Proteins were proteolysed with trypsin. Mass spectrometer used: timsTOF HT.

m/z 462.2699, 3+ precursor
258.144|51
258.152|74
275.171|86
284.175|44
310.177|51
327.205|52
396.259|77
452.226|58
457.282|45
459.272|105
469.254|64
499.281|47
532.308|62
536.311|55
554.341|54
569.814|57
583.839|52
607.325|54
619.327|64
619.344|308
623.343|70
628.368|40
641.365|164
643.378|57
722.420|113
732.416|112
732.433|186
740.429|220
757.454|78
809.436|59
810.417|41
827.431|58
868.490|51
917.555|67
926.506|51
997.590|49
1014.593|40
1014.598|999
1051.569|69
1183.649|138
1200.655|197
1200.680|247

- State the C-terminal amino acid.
  Lysine (K)

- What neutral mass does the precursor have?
  From (m/z − 1.00728) × 3 we get 1383.788 Da.

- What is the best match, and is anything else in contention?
  #1 ALWPK[Carbamidomethyl]LSASVQK, 0.90

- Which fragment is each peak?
  275.17 → y2
532.31 → y5
619.34 → y6
310.18 → y6^2
732.43 → y7
917.56 → y8
459.27 → y8^2
1014.59 → y9
1200.68 → y10
258.14 → y2-NH3
997.59 → y9-NH3
499.28 → y9-NH3^2
1183.65 → y10-NH3
396.26 → PK[Carbamidomethyl]L internal
457.28 → K[Carbamidomethyl]LSA internal
641.37 → PK[Carbamidomethyl]LSAS internal

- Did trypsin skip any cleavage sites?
  No site was missed.